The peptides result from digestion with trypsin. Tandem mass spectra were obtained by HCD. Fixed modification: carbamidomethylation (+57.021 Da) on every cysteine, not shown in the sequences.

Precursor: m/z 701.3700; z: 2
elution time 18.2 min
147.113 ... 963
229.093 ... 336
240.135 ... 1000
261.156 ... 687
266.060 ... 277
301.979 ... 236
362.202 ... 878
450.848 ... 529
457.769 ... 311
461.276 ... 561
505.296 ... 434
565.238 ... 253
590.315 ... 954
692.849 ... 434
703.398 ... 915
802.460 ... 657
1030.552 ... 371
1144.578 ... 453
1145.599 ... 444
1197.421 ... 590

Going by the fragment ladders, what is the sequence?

The precursor at m/z 701.3700 with charge 2+ has a neutral mass of 1400.725 Da.

y series read C-terminus first; origin at water plus a proton (19.018):
y1 147.113: +128.095 = K
y2 261.156: +114.043 = N
y3 362.202: +101.046 = T
y4 461.276: +99.074 = V
y5 590.315: +129.039 = E
y6 703.398: +113.083 = L/I
y7 802.460: +99.062 = V
y9 1030.552: +228.092 = a gap that could be D + L/I, or E + V, or M + P, or N + N
Spacing between the final y ion and MH+: 371.18 = an unassigned stretch

These singly charged ions give only part of the sequence: {371.18}{228.092}VLEVTNK. Each L may be isoleucine.

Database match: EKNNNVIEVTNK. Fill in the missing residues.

EKN accounts for the 371.18 gap (calc. 371.180).
NN accounts for the 228.092 gap (calc. 228.086).
Peptide mass: 1400.726 Da (calculated).

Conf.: confident, 99%
Annotation: {"y1": 147.113, "y2": 261.156, "y3": 362.202, "y4": 461.276, "y5": 590.315, "y6": 703.398, "y7": 802.460, "y9": 1030.552, "b2-H2O": 240.135, "int NN": 229.093}